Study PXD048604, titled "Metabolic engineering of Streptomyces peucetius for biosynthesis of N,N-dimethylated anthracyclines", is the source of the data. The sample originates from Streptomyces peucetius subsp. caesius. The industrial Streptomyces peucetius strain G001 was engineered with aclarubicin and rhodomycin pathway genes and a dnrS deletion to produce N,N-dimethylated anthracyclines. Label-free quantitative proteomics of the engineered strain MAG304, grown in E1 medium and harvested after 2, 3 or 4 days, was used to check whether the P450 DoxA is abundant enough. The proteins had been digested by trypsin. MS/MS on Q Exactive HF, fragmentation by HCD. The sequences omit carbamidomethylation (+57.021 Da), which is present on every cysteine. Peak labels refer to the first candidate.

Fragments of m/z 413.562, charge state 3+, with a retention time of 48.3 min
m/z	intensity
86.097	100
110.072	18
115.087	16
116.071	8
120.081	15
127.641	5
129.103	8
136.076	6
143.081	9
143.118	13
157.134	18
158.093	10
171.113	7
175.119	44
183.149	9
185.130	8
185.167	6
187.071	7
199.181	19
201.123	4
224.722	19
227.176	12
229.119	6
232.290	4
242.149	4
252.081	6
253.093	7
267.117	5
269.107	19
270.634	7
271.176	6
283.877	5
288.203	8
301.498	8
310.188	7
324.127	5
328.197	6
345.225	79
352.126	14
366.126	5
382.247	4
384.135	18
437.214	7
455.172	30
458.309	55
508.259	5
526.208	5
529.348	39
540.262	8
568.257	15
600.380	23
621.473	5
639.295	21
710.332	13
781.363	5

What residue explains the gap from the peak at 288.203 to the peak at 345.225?
It works out to 57.022, which fits glycine (G) (residue mass 57.021).

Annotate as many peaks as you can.
175.119	y(1)+ +R
288.203	y(2)+ +L
345.225	y(3)+ +G
458.309	y(4)+ +L
529.348	y(5)+ +A
600.380	y(6)+ +A
269.107	b(2)+ +MH
384.135	b(3)+ +D
455.172	b(4)+ +A
568.257	b(5)+ +I
639.295	b(6)+ +A
710.332	b(7)+ +A
781.363	b(8)+ +A
158.093	y(1)-NH3+
271.176	y(2)-NH3+
328.197	y(3)-NH3+
366.126	b(3)-H2O+
540.262	a(5)+
115.087	internal AA-CO
143.081	internal AA
143.118	internal LG-CO
157.134	internal AI-CO
171.113	internal LG
185.130	internal AI
187.071	internal DA
242.149	internal ALG
253.093	internal HD
437.214	internal HDAI
86.097	immonium L/I
110.072	immonium H

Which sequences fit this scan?
MHDAIAAALGLR - 99%

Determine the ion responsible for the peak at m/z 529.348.
The ion y(5)+ gives the peak at m/z 529.348; it corresponds to the last 5 residues (ALGLR), charge 1+.

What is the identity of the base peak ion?
Ion: immonium L/I. m/z: 86.097. Corresponds to the immonium ion of leucine or isoleucine.

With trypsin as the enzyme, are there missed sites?
Zero missed sites.

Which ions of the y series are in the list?
y1, y2, y3, y4, y5 and y6.